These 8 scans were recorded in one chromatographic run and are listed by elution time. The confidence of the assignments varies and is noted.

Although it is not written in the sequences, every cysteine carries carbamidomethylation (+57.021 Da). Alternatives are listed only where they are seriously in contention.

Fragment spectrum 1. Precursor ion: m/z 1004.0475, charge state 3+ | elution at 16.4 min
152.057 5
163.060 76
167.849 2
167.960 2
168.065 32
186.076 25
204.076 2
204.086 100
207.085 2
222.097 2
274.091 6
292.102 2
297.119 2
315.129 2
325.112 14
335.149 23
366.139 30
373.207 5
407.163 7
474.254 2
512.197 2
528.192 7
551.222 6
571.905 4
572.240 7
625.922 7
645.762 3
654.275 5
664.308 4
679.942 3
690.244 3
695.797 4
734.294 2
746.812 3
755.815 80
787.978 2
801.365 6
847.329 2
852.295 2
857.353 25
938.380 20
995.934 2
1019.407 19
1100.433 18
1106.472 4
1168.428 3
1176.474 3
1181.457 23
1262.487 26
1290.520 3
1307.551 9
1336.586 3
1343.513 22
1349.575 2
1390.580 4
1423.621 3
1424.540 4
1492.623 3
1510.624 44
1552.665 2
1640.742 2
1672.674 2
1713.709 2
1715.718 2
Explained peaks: y2+ +CR (335.149) | y4+ +TD (551.222) | y5+ +I (664.308) | y6+ +H (801.365) | y9+ +SSM (1106.472) | ox HexNAc-2H2O (168.065) | ox HexNAc-H2O (186.076) | ox HexNAc (204.086) | ox HexHexNAc (366.139) | ox Hex2HexNAc (528.192) | Y2+++ (571.905) | Y3+++ (625.922) | Y0++ (654.275) | Y4+++ (679.942) | Y1++ (755.815) | Y2++ (857.353) | Y3++ (938.380) | Y4++ (1019.407) | Y5++ (1100.433) | Y0+ (1307.551) | Y1+ (1510.624) | Y2+ (1713.709) | Y2+++ M+1 (572.240)
Candidates:
  SNSSMHITDCR carrying about 1703 Da of N-glycan of unsettled composition 0.90
Neutral mass: 3009.121 Da

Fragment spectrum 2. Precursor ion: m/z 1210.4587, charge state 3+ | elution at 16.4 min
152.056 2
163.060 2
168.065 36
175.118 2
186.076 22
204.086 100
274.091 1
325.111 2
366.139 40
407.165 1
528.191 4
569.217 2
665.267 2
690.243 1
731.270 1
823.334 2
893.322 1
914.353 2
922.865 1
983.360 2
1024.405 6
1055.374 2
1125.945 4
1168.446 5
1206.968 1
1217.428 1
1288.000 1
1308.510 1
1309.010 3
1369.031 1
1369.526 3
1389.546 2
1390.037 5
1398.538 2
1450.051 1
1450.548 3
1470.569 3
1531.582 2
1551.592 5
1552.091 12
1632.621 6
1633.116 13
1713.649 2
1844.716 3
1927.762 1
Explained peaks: y1+ +R (175.118) | y5+ (665.267) | y7+ +GT (823.334) | y8+ +C (983.360) | y10+ +GQ (1168.446) | y12+ +TE (1398.538) | ox HexNAc-2H2O (168.065) | ox HexNAc-H2O (186.076) | ox HexNAc (204.086) | ox HexHexNAc (366.139) | ox Hex2HexNAc (528.191) | Y0++ (922.865) | Y1++ (1024.405) | Y2++ (1125.945) | Y3++ (1206.968) | Y4++ (1288.000) | Y5++ (1369.031) | Y0+ (1844.716) | Y5++ M+1 (1369.526)
Candidates:
  FAN(+1784.63)NTEGQCGTCTNDR 0.90
Mass error: -0.4 ppm; Intensity explained: 75%; Bonds covered: 6 of 15; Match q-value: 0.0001; Neutral mass: 3628.354 Da; Order not shown by the fragments: F1-N4, T5-E6, G7-Q8, G10-T11, C12-D15

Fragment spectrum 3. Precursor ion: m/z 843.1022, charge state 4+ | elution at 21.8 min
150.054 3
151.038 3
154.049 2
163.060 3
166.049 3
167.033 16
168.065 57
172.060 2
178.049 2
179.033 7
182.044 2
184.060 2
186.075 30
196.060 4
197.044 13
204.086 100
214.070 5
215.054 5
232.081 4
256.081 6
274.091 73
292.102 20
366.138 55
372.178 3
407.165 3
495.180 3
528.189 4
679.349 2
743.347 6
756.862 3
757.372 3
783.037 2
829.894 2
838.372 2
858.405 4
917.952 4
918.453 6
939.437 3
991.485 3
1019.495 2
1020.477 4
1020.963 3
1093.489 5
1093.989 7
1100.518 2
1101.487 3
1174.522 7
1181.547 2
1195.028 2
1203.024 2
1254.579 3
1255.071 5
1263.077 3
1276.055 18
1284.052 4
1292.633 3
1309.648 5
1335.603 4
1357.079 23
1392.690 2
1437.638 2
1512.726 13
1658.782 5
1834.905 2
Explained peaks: nothing assigned
Candidates: no confident match
Neutral mass: 3368.380 Da

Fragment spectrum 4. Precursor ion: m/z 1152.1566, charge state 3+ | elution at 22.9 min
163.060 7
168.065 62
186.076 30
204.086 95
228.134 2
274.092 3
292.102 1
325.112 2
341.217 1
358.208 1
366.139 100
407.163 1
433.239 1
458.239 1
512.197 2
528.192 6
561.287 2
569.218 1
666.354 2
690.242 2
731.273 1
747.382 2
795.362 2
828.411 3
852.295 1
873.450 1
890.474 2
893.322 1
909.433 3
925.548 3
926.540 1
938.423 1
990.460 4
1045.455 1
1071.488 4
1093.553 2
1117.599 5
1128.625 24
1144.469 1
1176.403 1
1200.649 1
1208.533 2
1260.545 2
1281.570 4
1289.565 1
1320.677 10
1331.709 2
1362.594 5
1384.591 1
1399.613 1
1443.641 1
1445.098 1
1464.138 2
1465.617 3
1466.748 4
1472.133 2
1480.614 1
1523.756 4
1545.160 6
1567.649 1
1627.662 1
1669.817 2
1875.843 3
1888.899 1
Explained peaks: y4+ (433.239) | y8+ (890.474) | b2+ +VQ (228.134) | y8-NH3+ (873.450) | ox HexNAc-2H2O (168.065) | ox HexNAc-H2O (186.076) | ox HexNAc (204.086) | ox HexHexNAc (366.139) | ox HexHexNAcFuc (512.197) | ox Hex2HexNAc (528.192) | Y0+ (1117.599) | Y1+ (1320.677) | Y1+Fuc+ (1466.748) | Y2+ (1523.756) | Y2+Fuc+ (1669.817) | internal-PFNV (458.239)
Candidates:
  VQPFNVTQGK carrying about 2337 Da of N-glycan of unsettled composition 0.90
Neutral mass: 3453.448 Da

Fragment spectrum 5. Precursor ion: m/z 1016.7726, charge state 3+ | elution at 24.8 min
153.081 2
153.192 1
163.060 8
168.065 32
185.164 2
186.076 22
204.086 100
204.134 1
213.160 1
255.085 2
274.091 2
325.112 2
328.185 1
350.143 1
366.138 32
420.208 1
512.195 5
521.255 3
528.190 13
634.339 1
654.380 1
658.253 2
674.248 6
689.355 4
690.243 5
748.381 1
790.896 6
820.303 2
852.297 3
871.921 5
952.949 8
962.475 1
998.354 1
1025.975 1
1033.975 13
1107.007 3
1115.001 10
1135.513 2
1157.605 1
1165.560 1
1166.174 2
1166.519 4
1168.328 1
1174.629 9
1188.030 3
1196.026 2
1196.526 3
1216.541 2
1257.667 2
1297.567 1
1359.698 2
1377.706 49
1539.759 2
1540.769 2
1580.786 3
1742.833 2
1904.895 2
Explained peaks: y2+ +GK (204.134) | y4+ +SE (420.208) | y5+ +T (521.255) | y6+ +L (634.339) | y7+ +N (748.381) | y9+ +DV (962.475) | b2+ +IV (213.160) | b3+ +D (328.185) | b6+ +VNL (654.380) | a2+ (185.164) | ox HexNAc-2H2O (168.065) | ox HexNAc-H2O (186.076) | ox HexNAc (204.086) | ox HexHexNAc (366.138) | ox HexHexNAcFuc (512.195) | ox Hex2HexNAc (528.190) | Y1++ (689.355) | Y2++ (790.896) | Y3++ (871.921) | Y4++ (952.949) | Y5++ (1033.975) | Y0+ (1174.629) | Y1+ (1377.706) | Y2+ (1580.786) | Y3+ (1742.833) | Y4+ (1904.895)
Candidates:
  IVDVNLTSEGK, glycosylated (about 1874 Da of glycan, composition uncertain) 0.90
Neutral mass: 3047.296 Da

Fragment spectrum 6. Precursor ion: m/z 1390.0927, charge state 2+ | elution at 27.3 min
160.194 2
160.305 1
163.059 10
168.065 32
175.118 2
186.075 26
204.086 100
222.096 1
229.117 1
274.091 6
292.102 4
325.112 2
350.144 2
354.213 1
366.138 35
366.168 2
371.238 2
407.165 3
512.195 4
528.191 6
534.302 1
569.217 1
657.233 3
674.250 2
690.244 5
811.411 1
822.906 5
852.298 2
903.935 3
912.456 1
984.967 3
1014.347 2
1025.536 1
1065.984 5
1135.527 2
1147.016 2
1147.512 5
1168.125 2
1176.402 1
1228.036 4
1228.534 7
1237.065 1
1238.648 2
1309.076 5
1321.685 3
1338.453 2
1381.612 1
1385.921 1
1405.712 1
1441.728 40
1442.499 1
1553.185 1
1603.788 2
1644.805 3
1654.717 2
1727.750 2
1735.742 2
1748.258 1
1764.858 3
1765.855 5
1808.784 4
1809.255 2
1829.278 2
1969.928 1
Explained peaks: y1+ +R (175.118) | y3+ +PV (371.238) | y4+ +Y (534.302) | y6+ +YN (811.411) | y7+ +T (912.456) | y8+ +I (1025.536) | y3-NH3+ (354.213) | ox HexNAc-2H2O (168.065) | ox HexNAc-H2O (186.075) | ox HexNAc (204.086) | ox HexHexNAc (366.138) | ox Hex2HexNAc (528.191) | Y2++ (822.906) | Y3++ (903.935) | Y4++ (984.967) | Y5++ (1065.984) | Y0+ (1238.648) | Y1+ (1441.728) | Y2+ (1644.805)
Candidates:
  VNITYNYPVR plus an N-glycan near 1541 Da; its composition is open 0.90
Neutral mass: 2778.171 Da

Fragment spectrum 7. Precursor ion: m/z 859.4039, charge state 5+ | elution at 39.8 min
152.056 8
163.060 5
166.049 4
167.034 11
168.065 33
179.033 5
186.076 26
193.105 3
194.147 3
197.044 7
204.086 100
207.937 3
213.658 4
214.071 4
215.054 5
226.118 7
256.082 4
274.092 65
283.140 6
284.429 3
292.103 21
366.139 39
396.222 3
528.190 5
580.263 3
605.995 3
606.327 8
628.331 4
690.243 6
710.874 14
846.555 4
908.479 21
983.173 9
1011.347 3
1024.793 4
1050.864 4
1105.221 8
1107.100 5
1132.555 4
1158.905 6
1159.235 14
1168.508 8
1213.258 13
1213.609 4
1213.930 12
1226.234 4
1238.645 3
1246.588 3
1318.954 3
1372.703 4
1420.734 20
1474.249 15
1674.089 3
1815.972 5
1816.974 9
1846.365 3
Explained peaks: nothing assigned
Candidates: not identified
Neutral mass: 4291.983 Da

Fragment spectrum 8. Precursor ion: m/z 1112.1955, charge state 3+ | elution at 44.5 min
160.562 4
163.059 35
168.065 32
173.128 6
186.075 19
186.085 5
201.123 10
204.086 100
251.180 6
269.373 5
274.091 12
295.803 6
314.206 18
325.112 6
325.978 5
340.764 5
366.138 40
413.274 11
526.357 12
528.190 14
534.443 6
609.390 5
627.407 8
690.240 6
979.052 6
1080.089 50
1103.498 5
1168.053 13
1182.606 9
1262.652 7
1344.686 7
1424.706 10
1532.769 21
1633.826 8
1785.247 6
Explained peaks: b2+ +SL (201.123) | b3+ +L (314.206) | b4+ +V (413.274) | b5+ +L (526.357) | b6+ +T (627.407) | b6-H2O+ (609.390) | a2+ (173.128) | ox HexNAc-2H2O (168.065) | ox HexNAc-H2O (186.075) | ox HexNAc (204.086) | ox HexHexNAc (366.138) | ox Hex2HexNAc (528.190) | Y1++ (1080.089) | Y3++ (1262.652) | Y5++ (1424.706)
Candidates:
  SLLVLTPAGLTQMLN(+1378.48)QTR 0.90
Mass error: +0.5 ppm; Intensity explained: 66%; Bonds covered: 5 of 17; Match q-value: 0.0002; Neutral mass: 3333.565 Da; Order not shown by the fragments: S1-L2, P7-R18

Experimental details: The protease used was trypsin. How were the ions fragmented? By HCD.